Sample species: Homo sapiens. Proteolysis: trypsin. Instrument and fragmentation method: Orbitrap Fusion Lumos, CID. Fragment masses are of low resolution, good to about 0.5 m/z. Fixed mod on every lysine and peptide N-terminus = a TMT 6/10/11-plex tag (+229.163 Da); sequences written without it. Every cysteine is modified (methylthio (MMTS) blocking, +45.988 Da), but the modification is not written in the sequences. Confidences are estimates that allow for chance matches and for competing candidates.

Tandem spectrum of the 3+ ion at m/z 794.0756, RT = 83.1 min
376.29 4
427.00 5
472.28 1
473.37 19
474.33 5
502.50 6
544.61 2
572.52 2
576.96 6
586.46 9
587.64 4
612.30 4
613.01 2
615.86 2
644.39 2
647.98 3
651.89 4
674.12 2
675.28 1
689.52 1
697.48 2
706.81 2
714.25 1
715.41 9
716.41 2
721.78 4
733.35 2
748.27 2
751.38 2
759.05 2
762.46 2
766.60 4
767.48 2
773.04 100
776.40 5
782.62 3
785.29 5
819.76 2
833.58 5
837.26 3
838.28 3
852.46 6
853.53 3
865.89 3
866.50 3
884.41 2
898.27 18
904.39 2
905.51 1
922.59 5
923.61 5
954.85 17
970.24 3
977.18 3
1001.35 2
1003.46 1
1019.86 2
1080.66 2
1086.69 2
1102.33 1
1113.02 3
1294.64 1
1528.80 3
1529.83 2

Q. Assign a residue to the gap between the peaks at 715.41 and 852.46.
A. The match is histidine (H): gap 137.05, residue mass 137.06.

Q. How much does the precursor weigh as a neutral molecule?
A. Neutral mass = 3 × (m/z − 1.00728) = 2379.205 Da.

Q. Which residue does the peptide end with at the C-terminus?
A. Lysine (K).

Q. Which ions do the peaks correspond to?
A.
376.29 → y1
427.00 → y5 2+
473.37 → y2
474.33 → y2 13C
576.96 → b8 2+
586.46 → y3
587.64 → y3 13C
644.39 → b4
647.98 → b10 2+
715.41 → y4
716.41 → y4 13C
833.58 → b13 2+
852.46 → y5
853.53 → y5 13C
898.27 → b14 2+
923.61 → y6
954.85 → y15 2+ or b15 2+
1294.64 → b10
1528.80 → b12
1529.83 → b12 13C

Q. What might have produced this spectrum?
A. IEGDM(ox)IVCAAYAHELPK
Probability: 0.99
Lower-ranked matches: nothing close

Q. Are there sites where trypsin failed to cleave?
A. Zero missed sites.

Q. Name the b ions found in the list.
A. b4, b8, b10, b12, b13 and b14.

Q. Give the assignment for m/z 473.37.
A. m/z 473.37 = y2; the last 2 residues (PK), charge 1+.